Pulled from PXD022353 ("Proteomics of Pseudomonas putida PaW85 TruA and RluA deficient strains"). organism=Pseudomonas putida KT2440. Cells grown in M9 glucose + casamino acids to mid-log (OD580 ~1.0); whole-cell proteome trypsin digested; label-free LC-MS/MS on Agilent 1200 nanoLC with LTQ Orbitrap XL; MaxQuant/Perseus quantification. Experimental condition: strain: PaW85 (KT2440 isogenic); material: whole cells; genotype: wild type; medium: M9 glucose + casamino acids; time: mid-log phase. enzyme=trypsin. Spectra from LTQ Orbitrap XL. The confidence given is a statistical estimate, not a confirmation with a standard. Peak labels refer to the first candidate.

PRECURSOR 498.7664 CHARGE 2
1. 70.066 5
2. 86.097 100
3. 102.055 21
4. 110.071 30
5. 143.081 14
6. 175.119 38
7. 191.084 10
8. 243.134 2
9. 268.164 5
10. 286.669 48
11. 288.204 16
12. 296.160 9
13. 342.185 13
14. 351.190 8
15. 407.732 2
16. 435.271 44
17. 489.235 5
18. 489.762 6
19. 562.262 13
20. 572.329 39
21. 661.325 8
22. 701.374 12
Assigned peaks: 175.119 = y1 +R | 288.204 = y2 +I | 435.271 = y3 +F | 572.329 = y4 +H | 286.669 = y4^2 | 701.374 = y5 +E | 351.190 = y5^2 | 407.732 = y6^2 +L | 296.160 = b3 +[-17.0265]-QAL | 562.262 = b5 +EH | 342.185 = y5-H2O^2 | 268.164 = a3 | 489.762 = p-H2O^2 | 243.134 = int LE | 86.097 = immonium L/I | 102.055 = immonium E | 110.071 = immonium H
Rank 1: [-17.0265]-QALEHFIR
Confidence in the match: high
Chemical formula: C46H69N13O12; Mass error: -0.6 ppm; Explained intensity: 91%; Bond coverage: 6 of 7; Protein: Aldolase/synthase (PP_1791, Q88LY5); Protein positions: 366-373